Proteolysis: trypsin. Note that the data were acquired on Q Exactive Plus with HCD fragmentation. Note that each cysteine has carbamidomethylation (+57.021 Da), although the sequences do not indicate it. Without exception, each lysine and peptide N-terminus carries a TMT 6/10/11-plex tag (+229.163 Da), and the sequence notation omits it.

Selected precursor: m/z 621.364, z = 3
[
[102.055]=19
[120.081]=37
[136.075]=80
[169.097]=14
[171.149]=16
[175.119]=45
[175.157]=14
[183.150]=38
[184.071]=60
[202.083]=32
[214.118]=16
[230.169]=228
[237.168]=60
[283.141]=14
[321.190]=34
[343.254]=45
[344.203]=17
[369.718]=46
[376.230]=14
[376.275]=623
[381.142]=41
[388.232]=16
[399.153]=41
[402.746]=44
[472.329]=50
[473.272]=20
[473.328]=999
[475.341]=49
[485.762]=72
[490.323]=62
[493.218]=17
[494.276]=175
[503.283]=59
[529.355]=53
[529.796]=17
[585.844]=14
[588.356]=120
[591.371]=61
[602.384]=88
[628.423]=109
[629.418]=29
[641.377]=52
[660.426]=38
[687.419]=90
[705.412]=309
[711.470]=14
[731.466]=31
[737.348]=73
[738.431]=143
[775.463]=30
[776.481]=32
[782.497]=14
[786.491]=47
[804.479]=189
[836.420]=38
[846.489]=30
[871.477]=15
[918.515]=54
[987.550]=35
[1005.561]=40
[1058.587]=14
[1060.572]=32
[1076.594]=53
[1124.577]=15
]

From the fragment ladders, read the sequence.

The precursor, m/z 621.364 with charge state 3+, has neutral mass 1861.070 Da.

Here is the y series, read from the C-terminus and starting from water plus a proton (19.018):
y1 376.275: +357.257 = K(+229.16)
y2 473.328: +97.053 = P
y3 588.356: +115.028 = D
y4 687.419: +99.063 = V
y5 786.491: +99.072 = V
Between the last y ion and the whole peptide (MH+): 1075.59 = a gap that this step does not resolve

b ladder (N-terminus first), start = proton (1.007):
b1 343.254: +342.247 = L/I with the terminal +229.16
b2 490.323: +147.069 = F
b3 591.371: +101.048 = T
b4 705.412: +114.041 = N
b5 804.479: +99.067 = V
b6 918.515: +114.036 = N
b7 1005.561: +87.046 = S
b8 1076.594: +71.033 = A

The spectrum matches IFTNVNSAVVDPK, whose calculated mass is 1861.071 Da. These steps cannot tell L from I.

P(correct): 99%
Peak annotations: 376.28 -> y1 +K, 473.33 -> y2 +P, 237.17 -> y2^2, 588.36 -> y3 +D, 687.42 -> y4 +V, 786.49 -> y5 +V, 343.25 -> b1 +I, 490.32 -> b2 +F, 591.37 -> b3 +T, 705.41 -> b4 +N, 804.48 -> b5 +V, 918.52 -> b6 +N, 1005.56 -> b7 +S, 1076.59 -> b8 +A, 987.55 -> b7-18, 776.48 -> a5, 184.07 -> NS-18 internal, 202.08 -> NS internal, 214.12 -> NV internal, 120.08 -> immonium F, 230.17 -> cleaved tag